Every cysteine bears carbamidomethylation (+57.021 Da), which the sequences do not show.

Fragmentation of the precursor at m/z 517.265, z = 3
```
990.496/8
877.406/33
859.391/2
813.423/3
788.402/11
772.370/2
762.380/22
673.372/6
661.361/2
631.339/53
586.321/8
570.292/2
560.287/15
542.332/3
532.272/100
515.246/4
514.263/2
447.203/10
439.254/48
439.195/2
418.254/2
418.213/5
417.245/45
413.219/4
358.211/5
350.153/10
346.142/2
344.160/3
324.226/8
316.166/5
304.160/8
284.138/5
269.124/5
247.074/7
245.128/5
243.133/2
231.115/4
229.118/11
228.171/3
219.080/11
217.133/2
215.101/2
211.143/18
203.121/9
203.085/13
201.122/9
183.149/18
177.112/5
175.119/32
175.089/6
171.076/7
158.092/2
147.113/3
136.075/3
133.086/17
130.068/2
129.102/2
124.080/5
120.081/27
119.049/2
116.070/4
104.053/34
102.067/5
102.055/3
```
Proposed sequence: MAFPLLDMVDLER (0.99)
Molecular formula: C69H112N16O20S2; Matched intensity: 86%; Cleavages seen: 11 of 12; From protein: Haloacid dehalogenase-like hydrolase domain-containing 5 (HDHD5, Q9BXW7); Residues the ladder does not order: M1-A2
Matched peaks:
102.055 → imm. E
104.053 → imm. M
120.081 → imm. F
158.092 → y1-NH3
175.089 → a2
175.119 → y1
183.149 → internal PL-CO
201.122 → internal LD-CO
203.085 → b2
203.121 → internal MV-CO
211.143 → internal PL
215.101 → internal VD
217.133 → internal FP-CO
219.080 → internal DM-CO
229.118 → internal LD
231.115 → internal MV
243.133 → internal LE
245.128 → internal FP
247.074 → internal DM
304.160 → y2
316.166 → internal AFP
324.226 → internal PLL
346.142 → internal DMV
350.153 → b3
358.211 → internal FPL
417.245 → y3
439.254 → internal PLLD
447.203 → b4
514.263 → y4-H2O
515.246 → y4-NH3
532.272 → y4
560.287 → b5
570.292 → internal PLLDM
631.339 → y5
673.372 → b6
762.380 → y6
788.402 → b7
859.391 → y7-H2O
877.406 → y7
990.496 → y8

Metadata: The sample under study is from Homo sapiens. Enzyme: trypsin. Fragmentation: HCD.